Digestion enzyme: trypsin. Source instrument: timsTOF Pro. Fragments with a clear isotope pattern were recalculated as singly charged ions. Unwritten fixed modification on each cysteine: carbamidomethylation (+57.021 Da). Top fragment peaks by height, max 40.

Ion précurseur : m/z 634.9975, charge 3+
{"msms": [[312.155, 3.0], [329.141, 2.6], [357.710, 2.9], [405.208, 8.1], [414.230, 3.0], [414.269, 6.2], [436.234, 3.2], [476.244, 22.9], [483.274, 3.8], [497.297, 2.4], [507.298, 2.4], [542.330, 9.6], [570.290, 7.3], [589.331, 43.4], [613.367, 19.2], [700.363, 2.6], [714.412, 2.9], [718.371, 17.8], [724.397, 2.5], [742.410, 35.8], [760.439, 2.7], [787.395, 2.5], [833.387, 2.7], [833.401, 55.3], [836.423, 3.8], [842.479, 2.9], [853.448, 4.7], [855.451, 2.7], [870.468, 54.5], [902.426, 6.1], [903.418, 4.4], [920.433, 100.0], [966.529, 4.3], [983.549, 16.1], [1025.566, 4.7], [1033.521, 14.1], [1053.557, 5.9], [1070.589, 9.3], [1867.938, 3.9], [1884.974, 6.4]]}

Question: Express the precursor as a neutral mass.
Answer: 1901.971 Da, the result of (m/z minus 1.00728) times 3.

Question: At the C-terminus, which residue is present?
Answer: Arginine, written R.

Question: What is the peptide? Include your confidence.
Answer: KATLQAEQLSN(+0.98)ELATER, near certain

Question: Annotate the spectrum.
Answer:
| m/z | ion |
|---|---|
| 405.208 | y3 |
| 414.269 | b4 |
| 476.244 | y4 |
| 483.274 | b9-H2O^2 |
| 542.330 | b5 |
| 589.331 | y5 |
| 613.367 | b6 |
| 700.363 | y6-H2O |
| 714.412 | a7 |
| 718.371 | y6 |
| 724.397 | b7-H2O |
| 742.410 | b7 |
| 833.401 | y7 |
| 842.479 | a8 |
| 853.448 | b8-NH3 |
| 870.468 | b8 |
| 902.426 | y8-H2O |
| 920.433 | y8 |
| 966.529 | b9-NH3 |
| 983.549 | b9 |
| 1033.521 | y9 |
| 1053.557 | b10-NH3 |
| 1070.589 | b10 |